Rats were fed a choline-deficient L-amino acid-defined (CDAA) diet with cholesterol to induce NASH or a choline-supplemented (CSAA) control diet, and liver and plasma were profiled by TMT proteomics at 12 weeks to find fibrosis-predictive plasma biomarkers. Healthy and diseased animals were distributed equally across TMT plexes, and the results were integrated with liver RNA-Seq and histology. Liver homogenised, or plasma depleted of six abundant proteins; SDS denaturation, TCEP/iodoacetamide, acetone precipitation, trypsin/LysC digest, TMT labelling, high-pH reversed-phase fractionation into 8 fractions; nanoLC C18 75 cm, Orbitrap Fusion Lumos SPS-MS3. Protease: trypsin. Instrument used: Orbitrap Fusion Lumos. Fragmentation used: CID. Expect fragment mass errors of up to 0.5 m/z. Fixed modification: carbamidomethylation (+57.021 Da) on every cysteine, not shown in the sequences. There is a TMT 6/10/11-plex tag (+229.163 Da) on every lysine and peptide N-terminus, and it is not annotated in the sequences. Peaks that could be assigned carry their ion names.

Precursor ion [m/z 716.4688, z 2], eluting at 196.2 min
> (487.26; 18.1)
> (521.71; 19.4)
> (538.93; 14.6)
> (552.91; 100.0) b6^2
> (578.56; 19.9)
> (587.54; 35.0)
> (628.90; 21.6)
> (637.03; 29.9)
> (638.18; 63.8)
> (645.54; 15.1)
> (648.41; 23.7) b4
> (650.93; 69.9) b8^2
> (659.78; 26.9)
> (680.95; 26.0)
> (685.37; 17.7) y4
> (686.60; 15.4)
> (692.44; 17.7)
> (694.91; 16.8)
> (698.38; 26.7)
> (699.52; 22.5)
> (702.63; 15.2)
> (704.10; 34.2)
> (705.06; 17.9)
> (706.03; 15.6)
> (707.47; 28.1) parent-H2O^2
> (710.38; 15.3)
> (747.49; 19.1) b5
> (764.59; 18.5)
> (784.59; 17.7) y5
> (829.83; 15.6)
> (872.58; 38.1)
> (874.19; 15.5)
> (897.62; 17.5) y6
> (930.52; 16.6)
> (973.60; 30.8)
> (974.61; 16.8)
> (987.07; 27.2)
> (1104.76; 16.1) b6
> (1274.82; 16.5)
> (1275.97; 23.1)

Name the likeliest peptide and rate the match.
ASFLVKPVL 99%

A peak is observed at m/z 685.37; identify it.
m/z 685.37 corresponds to y4, i.e. the last 4 residues (KPVL), charge 1+.

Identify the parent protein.
Band 3 anion transport protein (Slc4a1, P23562), residues 247 to 255 (not unique: other genes encoding it, 1).

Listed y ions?
y4, y5 and y6.

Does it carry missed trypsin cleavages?
Zero.